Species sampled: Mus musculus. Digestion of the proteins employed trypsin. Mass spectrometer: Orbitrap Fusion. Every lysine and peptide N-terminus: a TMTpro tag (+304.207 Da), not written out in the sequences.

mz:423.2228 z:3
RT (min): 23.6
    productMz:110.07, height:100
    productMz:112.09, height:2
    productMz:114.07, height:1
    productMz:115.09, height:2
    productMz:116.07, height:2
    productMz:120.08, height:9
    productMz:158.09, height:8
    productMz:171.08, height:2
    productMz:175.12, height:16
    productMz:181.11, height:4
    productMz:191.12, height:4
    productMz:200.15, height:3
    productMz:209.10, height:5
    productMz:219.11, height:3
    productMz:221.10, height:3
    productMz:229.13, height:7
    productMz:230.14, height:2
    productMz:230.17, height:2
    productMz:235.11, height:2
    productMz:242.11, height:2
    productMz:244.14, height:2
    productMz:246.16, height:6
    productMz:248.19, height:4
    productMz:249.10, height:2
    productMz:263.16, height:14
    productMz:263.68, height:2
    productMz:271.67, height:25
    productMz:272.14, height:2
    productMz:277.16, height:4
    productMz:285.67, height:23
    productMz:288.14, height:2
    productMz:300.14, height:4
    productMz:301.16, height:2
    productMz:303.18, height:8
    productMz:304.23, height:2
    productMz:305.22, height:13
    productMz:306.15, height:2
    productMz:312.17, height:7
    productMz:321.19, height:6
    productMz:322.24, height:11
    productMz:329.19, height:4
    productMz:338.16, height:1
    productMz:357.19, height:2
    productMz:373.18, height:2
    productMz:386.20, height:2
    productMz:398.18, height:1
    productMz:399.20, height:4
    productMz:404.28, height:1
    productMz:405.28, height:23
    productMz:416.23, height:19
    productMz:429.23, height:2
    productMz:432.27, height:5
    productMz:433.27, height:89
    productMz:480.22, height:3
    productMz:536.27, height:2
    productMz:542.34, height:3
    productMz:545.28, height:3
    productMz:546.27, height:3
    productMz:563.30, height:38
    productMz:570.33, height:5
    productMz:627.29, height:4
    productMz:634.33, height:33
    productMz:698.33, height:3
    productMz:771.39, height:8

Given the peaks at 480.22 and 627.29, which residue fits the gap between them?
The distance between the peaks is 147.07, which fits the residue mass of phenylalanine (F), 147.07.

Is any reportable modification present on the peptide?
Yes, the peptide is modified: oxidation on M6.

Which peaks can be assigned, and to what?
110.07 (H immonium); 112.09 (R-17 immonium); 120.08 (F immonium); 158.09 (y1-17); 175.12 (y1); 181.11 (internal HA-28); 191.12 (internal AF-28); 209.10 (internal HA); 219.11 (internal AF); 229.13 (y2-17); 235.11 (internal FS); 246.16 (y2); 277.16 (b2-17^2); 285.67 (b2^2); 288.14 (internal AFS-18); 305.22 (intact tag); 306.15 (internal AFS); 321.19 (b3^2); 329.19 (y3-64); 405.28 (a1); 416.23 (y4-64); 429.23 (b5-18^2); 433.27 (b1); 480.22 (y4); 542.34 (a2); 563.30 (y5-64); 570.33 (b2); 627.29 (y5); 634.33 (p^2); 698.33 (y6); 771.39 (y7-64)

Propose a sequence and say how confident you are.
QHAFSM[Oxidation]AR
Confidence: 0.99

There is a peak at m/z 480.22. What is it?
m/z 480.22 represents y4, namely the last 4 residues (SMAR), charge 1+.

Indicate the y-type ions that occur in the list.
y1, y2, y4, y5 and y6.